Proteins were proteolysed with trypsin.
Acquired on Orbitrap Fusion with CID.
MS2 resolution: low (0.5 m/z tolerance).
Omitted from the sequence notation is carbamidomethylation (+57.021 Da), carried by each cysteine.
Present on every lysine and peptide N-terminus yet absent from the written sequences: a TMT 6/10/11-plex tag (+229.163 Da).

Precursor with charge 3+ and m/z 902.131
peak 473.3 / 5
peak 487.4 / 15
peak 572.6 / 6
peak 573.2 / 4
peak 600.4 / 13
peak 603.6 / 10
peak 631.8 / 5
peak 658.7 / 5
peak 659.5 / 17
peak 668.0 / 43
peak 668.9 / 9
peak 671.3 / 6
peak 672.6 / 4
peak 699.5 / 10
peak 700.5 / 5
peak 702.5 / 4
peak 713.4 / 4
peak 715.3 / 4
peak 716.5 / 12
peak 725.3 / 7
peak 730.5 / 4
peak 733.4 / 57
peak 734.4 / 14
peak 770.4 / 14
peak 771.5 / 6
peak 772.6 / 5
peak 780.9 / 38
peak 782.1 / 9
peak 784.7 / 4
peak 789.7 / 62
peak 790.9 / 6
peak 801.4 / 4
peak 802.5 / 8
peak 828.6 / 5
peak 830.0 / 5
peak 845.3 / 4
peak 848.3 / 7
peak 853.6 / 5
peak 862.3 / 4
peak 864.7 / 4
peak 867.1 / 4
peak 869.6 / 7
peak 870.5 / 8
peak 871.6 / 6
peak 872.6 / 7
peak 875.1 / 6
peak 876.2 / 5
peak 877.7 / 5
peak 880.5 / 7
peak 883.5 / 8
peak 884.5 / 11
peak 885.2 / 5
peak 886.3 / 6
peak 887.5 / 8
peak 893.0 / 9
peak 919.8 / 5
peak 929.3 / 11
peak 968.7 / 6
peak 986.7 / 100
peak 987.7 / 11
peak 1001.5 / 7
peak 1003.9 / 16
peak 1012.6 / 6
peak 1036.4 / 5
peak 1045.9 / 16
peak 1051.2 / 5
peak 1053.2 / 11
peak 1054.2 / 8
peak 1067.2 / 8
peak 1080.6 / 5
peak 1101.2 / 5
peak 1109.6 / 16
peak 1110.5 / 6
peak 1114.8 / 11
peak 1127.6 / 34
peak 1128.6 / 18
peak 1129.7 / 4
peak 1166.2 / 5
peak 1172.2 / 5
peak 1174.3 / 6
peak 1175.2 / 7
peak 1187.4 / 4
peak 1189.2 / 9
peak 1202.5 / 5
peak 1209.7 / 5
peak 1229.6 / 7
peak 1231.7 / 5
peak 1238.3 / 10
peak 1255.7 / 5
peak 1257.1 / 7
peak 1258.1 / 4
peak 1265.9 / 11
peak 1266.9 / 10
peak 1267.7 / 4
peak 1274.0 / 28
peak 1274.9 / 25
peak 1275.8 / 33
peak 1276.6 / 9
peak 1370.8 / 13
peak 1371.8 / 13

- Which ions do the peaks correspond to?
  487.4 b2; 600.4 b3; 603.6 y8(2+); 668.0 y9(2+); 699.5 b4; 700.5 b4 M+1; 716.5 y10-H2O(2+) or y6-NH3; 733.4 y6; 734.4 y6 M+1; 770.4 b5; 771.5 b5 M+1; 789.7 y11(2+); 848.3 y7; 929.3 b12(2+); 986.7 b13(2+); 1003.9 y15(2+); 1012.6 b7; 1053.2 y16(2+); 1109.6 y17(2+) or b8-H2O; 1114.8 b15(2+); 1127.6 b8; 1128.6 b8 M+1; 1255.7 b9; 1265.9 b18(2+); 1370.8 b10; 1371.8 b10 M+1

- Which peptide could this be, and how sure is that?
  QELVAELDQDEKDQQNTSR
Probability: 0.99
Runners-up: -

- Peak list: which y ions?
  y6, y7, y8, y9, y11, y15 and y16.